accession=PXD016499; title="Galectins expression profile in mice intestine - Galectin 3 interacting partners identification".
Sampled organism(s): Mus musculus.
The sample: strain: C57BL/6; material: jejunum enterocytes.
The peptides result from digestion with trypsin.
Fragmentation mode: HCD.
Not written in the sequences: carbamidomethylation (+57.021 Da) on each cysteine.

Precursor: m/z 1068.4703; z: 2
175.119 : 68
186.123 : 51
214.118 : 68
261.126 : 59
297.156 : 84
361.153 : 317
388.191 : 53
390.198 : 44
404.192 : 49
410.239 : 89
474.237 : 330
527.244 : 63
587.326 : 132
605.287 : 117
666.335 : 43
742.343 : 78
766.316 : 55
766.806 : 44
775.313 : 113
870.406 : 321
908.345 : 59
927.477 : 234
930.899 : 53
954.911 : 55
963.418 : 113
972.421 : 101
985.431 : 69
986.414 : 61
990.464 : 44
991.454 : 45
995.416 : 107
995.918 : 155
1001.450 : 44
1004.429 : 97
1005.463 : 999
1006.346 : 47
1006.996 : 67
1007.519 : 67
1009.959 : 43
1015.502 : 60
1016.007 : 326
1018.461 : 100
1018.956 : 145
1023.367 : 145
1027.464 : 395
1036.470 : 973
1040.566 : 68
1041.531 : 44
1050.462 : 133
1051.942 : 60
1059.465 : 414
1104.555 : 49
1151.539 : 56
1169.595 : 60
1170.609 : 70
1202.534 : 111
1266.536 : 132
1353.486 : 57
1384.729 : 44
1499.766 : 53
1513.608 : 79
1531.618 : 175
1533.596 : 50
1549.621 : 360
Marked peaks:
y3 +NEK 390.198
y5 +SQ 605.287
y6 +H 742.343
y8 +GA 870.406
y9 +D[Cation:Ca] 1023.367
y13 1353.486
y15 +PV 1549.621
y15++ 775.313
b2 +NV 214.118
b3 +M[Oxidation] 361.153
b4 +L 474.237
b5 +L 587.326
b12 1266.536
b15++ +GAH 766.316
b18++ +SQN 930.899
b19++ +E 995.416
y9-NH3 1006.346
y15-H2O 1531.618
y15-NH3++ 766.806
b3-CH4SO 297.156
b4-CH4SO 410.239
b12-CH4SO 1202.534
b19-H2O++ 986.414
a2 186.123
precursor-CH4SO++ 1036.470
precursor-H2O++ 1059.465
internal PVGSAD 527.244
b19++ 13C 995.918
Top candidate: NVM[Oxidation]LLPVGSADDGAHSQNEK + a calcium ion in place of two protons (+37.947 Da) (site open)
ID confidence: very likely
Runners-up: none
Protein match: Cytosolic non-specific dipeptidase (Cndp2, Q9D1A2)